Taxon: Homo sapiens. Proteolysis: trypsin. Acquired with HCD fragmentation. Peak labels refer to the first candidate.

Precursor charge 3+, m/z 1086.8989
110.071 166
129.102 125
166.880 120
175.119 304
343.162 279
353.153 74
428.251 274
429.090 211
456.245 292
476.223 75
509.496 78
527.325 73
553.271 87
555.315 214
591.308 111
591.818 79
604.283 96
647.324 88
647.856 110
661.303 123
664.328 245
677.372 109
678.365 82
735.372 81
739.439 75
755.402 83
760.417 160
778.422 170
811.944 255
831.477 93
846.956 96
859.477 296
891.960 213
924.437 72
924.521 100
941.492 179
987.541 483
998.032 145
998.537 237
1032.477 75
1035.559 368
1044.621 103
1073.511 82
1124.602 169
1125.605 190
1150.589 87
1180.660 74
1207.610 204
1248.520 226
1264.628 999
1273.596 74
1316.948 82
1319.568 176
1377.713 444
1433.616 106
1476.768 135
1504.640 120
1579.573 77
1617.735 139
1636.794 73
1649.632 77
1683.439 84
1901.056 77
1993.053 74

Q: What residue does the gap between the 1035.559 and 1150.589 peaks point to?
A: The peaks are 115.030 apart, matching aspartate (D) with residue mass 115.027.

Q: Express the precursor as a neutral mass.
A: Subtract 1.00728 from the m/z and multiply the result by 3: 3257.675 Da.

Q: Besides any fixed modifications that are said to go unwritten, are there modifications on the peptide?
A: Yes, list carbamidomethylation on C16.

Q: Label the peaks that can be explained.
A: 110.071 [H immonium] | 175.119 [y1] | 343.162 [int. IGGD] | 591.308 [b11 2+] | 647.324 [b6] | 647.856 [b12 2+] | 677.372 [y6] | 755.402 [b14 2+] | 760.417 [b7] | 778.422 [y7] | 811.944 [b15 2+] | 859.477 [b8] | 891.960 [b16 2+] | 941.492 [b17 2+] | 987.541 [b9] | 998.032 [b18 2+] | 998.537 [b18 2+ isotope] | 1035.559 [y10] | 1124.602 [b10] | 1125.605 [b10 isotope] | 1150.589 [y11] | 1207.610 [y12] | 1264.628 [y13] | 1377.713 [y14] | 1476.768 [y15] | 1636.794 [y16]

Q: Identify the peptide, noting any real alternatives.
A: RAAAYNLVQHGITNLC(+57.02)VIGGDGSLTGANIFR, secure, 99%

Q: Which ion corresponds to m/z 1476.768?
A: The ion at m/z 1476.768 is y15, corresponding to the last 15 residues (VIGGDGSLTGANIFR), charge 1+.

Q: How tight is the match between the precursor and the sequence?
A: The expected m/z is 1086.8982, making the error +0.6 ppm.